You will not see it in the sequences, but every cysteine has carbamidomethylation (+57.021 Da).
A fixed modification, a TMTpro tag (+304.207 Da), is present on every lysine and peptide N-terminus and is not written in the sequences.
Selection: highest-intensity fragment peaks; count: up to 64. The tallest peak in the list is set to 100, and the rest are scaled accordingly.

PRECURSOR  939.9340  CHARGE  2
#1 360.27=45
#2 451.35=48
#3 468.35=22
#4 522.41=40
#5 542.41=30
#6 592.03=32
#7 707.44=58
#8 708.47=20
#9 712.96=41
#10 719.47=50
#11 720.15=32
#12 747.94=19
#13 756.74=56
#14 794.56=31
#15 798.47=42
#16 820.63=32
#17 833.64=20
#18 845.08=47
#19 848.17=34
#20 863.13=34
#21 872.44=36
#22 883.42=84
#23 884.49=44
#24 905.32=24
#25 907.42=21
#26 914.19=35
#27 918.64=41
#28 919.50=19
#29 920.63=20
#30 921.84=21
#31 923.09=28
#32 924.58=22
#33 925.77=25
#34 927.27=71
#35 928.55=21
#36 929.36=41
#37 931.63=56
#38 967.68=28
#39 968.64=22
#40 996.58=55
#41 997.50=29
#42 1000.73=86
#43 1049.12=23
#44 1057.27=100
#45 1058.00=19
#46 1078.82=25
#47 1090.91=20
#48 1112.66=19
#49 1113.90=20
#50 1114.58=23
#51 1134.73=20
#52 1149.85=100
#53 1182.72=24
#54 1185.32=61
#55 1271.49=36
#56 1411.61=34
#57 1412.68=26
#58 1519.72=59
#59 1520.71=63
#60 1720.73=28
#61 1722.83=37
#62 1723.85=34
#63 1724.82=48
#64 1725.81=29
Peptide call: YYYSDNFFDGQR
Confidence: good, 90%
Competing matches: n/a
Molecular formula: C81[13C]7H116N18[15N]2O26
Calculated monoisotopic mass: 1877.8545 Da
Precursor mass error: -0.6 ppm
Bonds covered: 4 of 11
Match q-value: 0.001
Precursor neutral mass: 1877.853 Da
Residues the ladder does not order: S4-D5, N6-D9, G10-R12
Fragment ions:
#1 360.27=45 (y3)
#2 451.35=48 (unknown)
#3 468.35=22 (b1)
#4 522.41=40 (unknown)
#5 542.41=30 (unknown)
#6 592.03=32 (unknown)
#7 707.44=58 (unknown)
#8 708.47=20 (unknown)
#9 712.96=41 (unknown)
#10 719.47=50 (unknown)
#11 720.15=32 (unknown)
#12 747.94=19 (unknown)
#13 756.74=56 (unknown)
#14 794.56=31 (b3)
#15 798.47=42 (unknown)
#16 820.63=32 (unknown)
#17 833.64=20 (unknown)
#18 845.08=47 (unknown)
#19 848.17=34 (unknown)
#20 863.13=34 (unknown)
#21 872.44=36 (unknown)
#22 883.42=84 (y7)
#23 884.49=44 (y7 13C)
#24 905.32=24 (unknown)
#25 907.42=21 (unknown)
#26 914.19=35 (unknown)
#27 918.64=41 (unknown)
#28 919.50=19 (unknown)
#29 920.63=20 (unknown)
#30 921.84=21 (unknown)
#31 923.09=28 (unknown)
#32 924.58=22 (unknown)
#33 925.77=25 (unknown)
#34 927.27=71 (unknown)
#35 928.55=21 (unknown)
#36 929.36=41 (unknown)
#37 931.63=56 (unknown)
#38 967.68=28 (unknown)
#39 968.64=22 (unknown)
#40 996.58=55 (b5)
#41 997.50=29 (b5 13C)
#42 1000.73=86 (unknown)
#43 1049.12=23 (unknown)
#44 1057.27=100 (unknown)
#45 1058.00=19 (unknown)
#46 1078.82=25 (unknown)
#47 1090.91=20 (unknown)
#48 1112.66=19 (unknown)
#49 1113.90=20 (unknown)
#50 1114.58=23 (unknown)
#51 1134.73=20 (unknown)
#52 1149.85=100 (unknown)
#53 1182.72=24 (unknown)
#54 1185.32=61 (unknown)
#55 1271.49=36 (unknown)
#56 1411.61=34 (y11)
#57 1412.68=26 (y11 13C)
#58 1519.72=59 (b9)
#59 1520.71=63 (b9 13C)
#60 1720.73=28 (unknown)
#61 1722.83=37 (unknown)
#62 1723.85=34 (unknown)
#63 1724.82=48 (unknown)
#64 1725.81=29 (unknown)

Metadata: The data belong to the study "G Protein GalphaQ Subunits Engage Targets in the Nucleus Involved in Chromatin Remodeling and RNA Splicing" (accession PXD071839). The sample was taken from Homo sapiens. The sample: strain: HEK293A; material: cells; extract: streptavidin pulldown of biotinylated proteins; multiplexed conditions: Galphaq(Q209L)-TurboID, Galphaq(wild type)-TurboID, TurboID-CaaX control. Proteins were subjected to digestion with trypsin. MS instrument: Orbitrap Fusion | fragmentation: CID. Low-resolution MS/MS; allow 0.5 m/z on fragment masses.